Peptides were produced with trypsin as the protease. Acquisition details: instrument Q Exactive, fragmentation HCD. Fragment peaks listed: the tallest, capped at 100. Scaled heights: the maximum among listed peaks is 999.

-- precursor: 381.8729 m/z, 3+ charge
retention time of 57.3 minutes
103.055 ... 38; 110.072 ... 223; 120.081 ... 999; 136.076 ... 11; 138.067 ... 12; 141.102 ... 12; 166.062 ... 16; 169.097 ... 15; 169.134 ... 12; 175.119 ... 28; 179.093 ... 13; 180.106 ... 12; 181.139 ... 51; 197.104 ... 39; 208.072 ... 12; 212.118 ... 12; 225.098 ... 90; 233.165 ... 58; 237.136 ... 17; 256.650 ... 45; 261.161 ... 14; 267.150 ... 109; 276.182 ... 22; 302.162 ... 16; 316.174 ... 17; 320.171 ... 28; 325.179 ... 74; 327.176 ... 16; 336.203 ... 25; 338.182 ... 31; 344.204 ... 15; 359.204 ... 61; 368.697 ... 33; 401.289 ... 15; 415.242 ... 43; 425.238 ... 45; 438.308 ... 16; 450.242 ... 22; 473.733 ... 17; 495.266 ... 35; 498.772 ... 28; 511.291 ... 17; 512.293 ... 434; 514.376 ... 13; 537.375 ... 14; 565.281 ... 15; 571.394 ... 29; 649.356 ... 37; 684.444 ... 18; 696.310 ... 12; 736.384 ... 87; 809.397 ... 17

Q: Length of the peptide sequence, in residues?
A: The peptide has 9 residues.

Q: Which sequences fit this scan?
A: FFLSHPAYR(+6)
Estimated confidence: confident

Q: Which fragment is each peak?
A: 110.072 = imm(H) | 120.081 = imm(F) | 136.076 = imm(Y) | 141.102 = int PA-CO | 169.097 = int PA | 181.139 = y1 | 197.104 = int SH-CO | 225.098 = int SH | 233.165 = int FL-CO | 256.650 = y4++ | 261.161 = int FL | 267.150 = a2 | 320.171 = int LSH-H2O | 325.179 = y5++ | 327.176 = y2-NH3 | 338.182 = int LSH | 344.204 = y2 | 368.697 = y6++ | 415.242 = y3 | 425.238 = y7++ | 495.266 = b4 | 498.772 = y8++ | 512.293 = y4 | 649.356 = y5 | 736.384 = y6

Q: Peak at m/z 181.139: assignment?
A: The ion y1 gives the peak at m/z 181.139; it corresponds to the last residue (R), charge 1+.

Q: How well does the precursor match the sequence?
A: We calculate m/z 381.8729, so the error is 0.0 ppm.

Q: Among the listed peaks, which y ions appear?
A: y1, y2, y3, y4, y5, y6, y7 and y8.